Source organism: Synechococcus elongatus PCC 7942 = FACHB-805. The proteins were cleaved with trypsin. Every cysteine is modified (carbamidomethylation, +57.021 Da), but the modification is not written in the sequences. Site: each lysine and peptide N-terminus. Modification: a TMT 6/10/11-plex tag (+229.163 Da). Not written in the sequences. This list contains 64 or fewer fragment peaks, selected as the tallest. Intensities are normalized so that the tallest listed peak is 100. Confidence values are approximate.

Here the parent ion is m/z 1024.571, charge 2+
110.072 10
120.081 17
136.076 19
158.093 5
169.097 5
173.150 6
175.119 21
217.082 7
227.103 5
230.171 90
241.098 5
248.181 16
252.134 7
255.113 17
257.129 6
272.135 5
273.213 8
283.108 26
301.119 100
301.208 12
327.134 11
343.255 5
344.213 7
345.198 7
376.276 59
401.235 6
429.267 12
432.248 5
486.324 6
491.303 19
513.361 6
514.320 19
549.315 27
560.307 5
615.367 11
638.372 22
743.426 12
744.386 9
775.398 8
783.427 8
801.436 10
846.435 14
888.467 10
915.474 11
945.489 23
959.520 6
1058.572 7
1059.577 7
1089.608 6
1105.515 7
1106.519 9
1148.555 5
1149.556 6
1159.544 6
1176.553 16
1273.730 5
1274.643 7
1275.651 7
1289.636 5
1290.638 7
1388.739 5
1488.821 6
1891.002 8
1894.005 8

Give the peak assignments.
230.171 = intact tag, 549.315 = y4, 175.119 = y1, 120.081 = immonium F, 846.435 = b6, 301.208 = b1, 429.267 = b2, 801.436 = y15-H2O++, 775.398 = b5, 273.213 = a1, 1089.608 = y10, 1488.821 = y14, 959.520 = b7, 560.307 = b3, 1273.730 = y12, 272.135 = y2-NH3, 158.093 = y1-NH3

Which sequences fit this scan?
AQMSQAIAAGILDFLNR
Est. probability: 90%

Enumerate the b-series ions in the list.
b1, b2, b3, b5, b6 and b7.

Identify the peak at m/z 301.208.
Peak at m/z 301.208, assigned b1: the first residue (A), charge 1+.

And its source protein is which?
Cell wall hydrolase/autolysin (Synpcc7942_2134, Q31LA5), residues 333 to 349.